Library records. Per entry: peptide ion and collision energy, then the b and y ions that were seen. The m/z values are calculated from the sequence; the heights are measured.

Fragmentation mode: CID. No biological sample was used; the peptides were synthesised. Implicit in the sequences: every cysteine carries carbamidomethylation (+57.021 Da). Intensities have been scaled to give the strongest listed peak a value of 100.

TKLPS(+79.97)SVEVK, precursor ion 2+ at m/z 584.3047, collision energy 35
230.150	74	b2
246.181	25	y2
281.166	6	y5²⁺
343.234	84	b3
375.224	6	y3
413.191	2	y7²⁺
440.287	4	b4
461.718	3	b8²⁺
469.733	5	y8²⁺
474.292	6	y4
511.252	1	b9²⁺
533.781	5	y9²⁺
561.324	13	y5
607.285	1	b5
694.317	4	b6
728.323	59	y6
793.386	5	b7
825.375	100	y7
922.428	25	b8
938.459	42	y8
1021.497	11	b9

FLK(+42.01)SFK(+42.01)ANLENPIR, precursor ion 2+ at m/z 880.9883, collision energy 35
261.160	2	b2
288.203	1	y2
385.256	69	y3
431.265	45	b3
499.299	77	y4
518.297	8	b4
622.343	1	y10²⁺
628.341	56	y5
665.366	10	b5
737.390	2	b12²⁺
741.425	38	y6
750.912	80	y12²⁺
807.454	9	y13²⁺
835.471	37	b6
855.468	72	y7
906.508	23	b7
926.505	87	y8
1020.551	16	b8
1096.611	63	y9
1133.635	32	b9
1243.679	37	y10
1262.678	45	b10
1330.711	100	y11
1376.721	54	b11
1473.774	2	b12
1500.817	7	y12
1586.858	17	b13

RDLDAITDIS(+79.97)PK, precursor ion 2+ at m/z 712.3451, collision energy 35
244.166	18	y2
272.135	51	b2
370.665	6	y6²⁺
385.219	19	b3
393.211	3	b7²⁺
411.164	14	y3
427.207	23	y7²⁺
450.725	4	b8²⁺
462.726	10	y8²⁺
500.246	59	b4
507.267	2	b9²⁺
520.239	40	y9²⁺
524.248	31	y4
571.283	8	b5
576.781	4	y10²⁺
590.766	9	b10²⁺
634.294	58	y11²⁺
639.275	14	y5
684.367	73	b6
740.323	13	y6
785.415	9	b7
853.407	7	y7
900.442	100	b8
924.444	27	y8
1013.526	17	b9
1039.471	54	y9
1152.555	17	y10
1180.525	3	b10
1267.582	3	y11
1277.577	1	b11

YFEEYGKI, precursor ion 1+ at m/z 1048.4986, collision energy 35
311.139	10	b2
317.218	10	y3
440.182	24	b3
480.282	77	y4
569.224	77	b4
609.324	56	y5
732.288	83	b5
738.367	37	y6
789.309	75	b6
885.435	9	y7
917.404	100	b7

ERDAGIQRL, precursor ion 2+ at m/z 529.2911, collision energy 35
286.151	6	b2
288.203	3	y2
329.206	3	y6²⁺
401.178	27	b3
416.262	6	y3
463.744	37	b8²⁺
464.770	100	y8²⁺
472.215	5	b4
586.367	8	y5
642.321	9	b6
657.404	27	y6
770.379	8	b7
772.431	13	y7

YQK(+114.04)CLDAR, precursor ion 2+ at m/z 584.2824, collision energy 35
175.119	3	y1
246.156	82	y2
292.129	25	b2
361.183	17	y3
404.195	1	b5²⁺
438.721	23	y6²⁺
474.267	11	y4
497.227	1	b7²⁺
502.751	10	y7²⁺
534.267	37	b3
634.298	51	y5
694.298	4	b4
807.382	9	b5
876.436	100	y6
922.409	69	b6
993.446	7	b7
1004.494	1	y7

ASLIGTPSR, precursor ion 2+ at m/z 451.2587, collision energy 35
272.160	8	b3
359.204	9	y3
372.224	12	y7²⁺
385.245	36	b4
442.266	100	b5
460.251	10	y4
517.273	59	y5
543.314	5	b6
630.357	16	y6
743.441	2	y7

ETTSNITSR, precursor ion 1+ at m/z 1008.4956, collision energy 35
363.199	4	y3
419.177	2	b4
476.283	6	y4
533.220	3	b5
590.326	7	y5
646.304	5	b6
677.358	9	y6
747.352	4	b7
778.405	9	y7
834.384	1	b8
879.453	100	y8

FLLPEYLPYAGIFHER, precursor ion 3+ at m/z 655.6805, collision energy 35
261.160	37	b2
374.244	20	b3
545.277	2	y9²⁺
796.399	85	y13²⁺
852.941	100	y14²⁺
909.483	2	y15²⁺
1089.548	2	y9

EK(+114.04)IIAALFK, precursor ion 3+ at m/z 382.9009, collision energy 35
147.113	2	y1
186.598	1	b2²⁺
204.136	5	y3²⁺
239.655	28	y4²⁺
243.140	3	b3²⁺
275.173	58	y5²⁺
294.181	22	y2
299.682	17	b4²⁺
331.715	28	y6²⁺
335.200	19	b5²⁺
370.719	20	b6²⁺
372.188	9	b2
407.265	47	y3
427.261	7	b7²⁺
478.302	72	y4
485.272	11	b3
509.326	1	y8²⁺
549.340	100	y5
598.356	10	b4
662.424	11	y6
669.393	7	b5
740.430	4	b6

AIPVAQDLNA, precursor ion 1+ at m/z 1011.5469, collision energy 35
452.287	1	b5
560.267	3	y5
580.345	4	b6
631.305	9	y6
695.372	8	b7
808.456	31	b8
827.426	100	y8
922.499	22	b9
940.510	3	y9

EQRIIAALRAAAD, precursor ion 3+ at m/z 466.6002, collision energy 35
134.045	7	y1
205.082	31	y2
264.150	1	b4²⁺
276.119	3	y3
308.674	4	y6²⁺
320.692	8	b5²⁺
344.193	11	y7²⁺
347.156	24	y4
356.211	8	b6²⁺
379.711	16	y8²⁺
391.730	5	b7²⁺
436.253	3	y9²⁺
448.272	9	b8²⁺
503.257	19	y5
526.322	15	b9²⁺
527.294	5	b4
561.841	5	b10²⁺
570.846	4	y11²⁺
597.359	50	b11²⁺
616.341	26	y6
632.878	100	b12²⁺
634.875	1	y12²⁺
640.378	4	b5
687.378	22	y7
711.415	3	b6
758.416	24	y8
782.452	3	b7

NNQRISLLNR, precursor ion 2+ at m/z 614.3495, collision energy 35
175.119	6	y1
229.093	5	b2
289.162	42	y2
313.672	2	b5²⁺
357.152	6	b3
358.227	2	y6²⁺
402.246	19	y3
413.730	3	b7²⁺
436.277	6	y7²⁺
470.272	3	b8²⁺
500.307	18	y8²⁺
513.253	31	b4
515.330	17	y4
527.294	4	b9²⁺
557.328	19	y9²⁺
602.362	59	y5
626.337	10	b5
713.369	11	b6
715.446	60	y6
826.453	34	b7
871.547	3	y7
939.537	100	b8
1053.580	59	b9